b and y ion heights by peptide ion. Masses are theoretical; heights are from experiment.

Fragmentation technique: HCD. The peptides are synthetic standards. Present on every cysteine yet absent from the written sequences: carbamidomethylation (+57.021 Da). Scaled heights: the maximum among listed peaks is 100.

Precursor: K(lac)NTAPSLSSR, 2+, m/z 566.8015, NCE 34
"175.119","15" "y1"
"262.151","4" "y2"
"315.166","27" "b2"
"323.680","4" "y6^2+"
"349.183","6" "y3"
"416.214","18" "b3"
"462.267","2" "y4"
"487.251","3" "b4"
"549.299","10" "y5"
"646.352","100" "y6"
"717.389","27" "y7"
"784.420","1" "b7"
"818.437","51" "y8"
"871.452","1" "b8"
"932.480","24" "y9"

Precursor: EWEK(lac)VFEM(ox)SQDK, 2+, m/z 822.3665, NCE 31
"147.113","94" "y1"
"262.140","30" "y2"
"445.172","27" "b3"
"477.230","41" "y4"
"600.284","10" "y9^2+"
"624.266","82" "y5"
"645.288","30" "b4"
"691.800","2" "b10^2+"
"749.314","28" "b11^2+"
"753.308","33" "y6"
"900.377","100" "y7"
"999.445","26" "y8"
"1167.503","6" "b8"
"1199.561","55" "y9"

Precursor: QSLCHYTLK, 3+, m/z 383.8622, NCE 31
"147.113","94" "y1"
"216.098","8" "b2"
"260.197","24" "y2"
"262.658","2" "y4^2+"
"329.182","3" "b3"
"331.187","31" "y5^2+"
"361.245","24" "y3"
"411.202","100" "y6^2+"
"445.695","1" "b7^2+"
"467.744","39" "y7^2+"
"489.213","1" "b4"
"502.237","8" "b8^2+"
"511.260","20" "y8^2+"
"524.308","51" "y4"
"661.367","27" "y5"
"821.397","15" "y6"

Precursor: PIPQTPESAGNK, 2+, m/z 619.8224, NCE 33
"147.113","7" "y1"
"211.144","22" "b2"
"261.156","3" "y2"
"308.197","1" "b3"
"318.177","5" "y3"
"351.674","5" "y7^2+"
"389.214","5" "y4"
"402.198","1" "y8^2+"
"466.228","2" "y9^2+"
"476.246","13" "y5"
"514.754","100" "y10^2+"
"537.303","1" "b5"
"571.296","2" "y11^2+"
"605.289","4" "y6"
"702.342","89" "y7"
"803.389","79" "y8"
"931.448","15" "y9"
"1028.501","100" "y10"
"1141.585","1" "y11"